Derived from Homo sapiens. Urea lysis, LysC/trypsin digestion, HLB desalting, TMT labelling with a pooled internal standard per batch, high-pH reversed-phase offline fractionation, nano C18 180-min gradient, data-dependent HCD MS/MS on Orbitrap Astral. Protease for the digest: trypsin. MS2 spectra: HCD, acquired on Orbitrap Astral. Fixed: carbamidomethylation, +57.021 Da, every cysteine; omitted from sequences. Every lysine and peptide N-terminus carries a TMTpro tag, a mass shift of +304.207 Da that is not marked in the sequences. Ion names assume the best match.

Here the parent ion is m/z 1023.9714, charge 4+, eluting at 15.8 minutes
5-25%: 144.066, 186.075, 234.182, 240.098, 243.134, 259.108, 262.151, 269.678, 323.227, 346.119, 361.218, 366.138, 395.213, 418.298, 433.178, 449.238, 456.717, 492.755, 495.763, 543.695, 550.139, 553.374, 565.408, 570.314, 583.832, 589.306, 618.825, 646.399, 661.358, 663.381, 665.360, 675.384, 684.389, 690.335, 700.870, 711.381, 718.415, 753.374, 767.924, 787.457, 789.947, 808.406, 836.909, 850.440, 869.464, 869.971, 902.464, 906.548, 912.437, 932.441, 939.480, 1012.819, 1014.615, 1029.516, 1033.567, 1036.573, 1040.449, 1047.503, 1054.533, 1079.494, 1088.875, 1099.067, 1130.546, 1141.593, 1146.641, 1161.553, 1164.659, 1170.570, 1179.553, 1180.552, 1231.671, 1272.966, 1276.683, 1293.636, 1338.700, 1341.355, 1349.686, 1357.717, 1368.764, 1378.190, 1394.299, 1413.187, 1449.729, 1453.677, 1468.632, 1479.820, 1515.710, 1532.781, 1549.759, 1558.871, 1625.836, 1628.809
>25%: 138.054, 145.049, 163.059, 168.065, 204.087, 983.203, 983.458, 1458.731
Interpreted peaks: nothing assigned
Proposed peptides: no confident match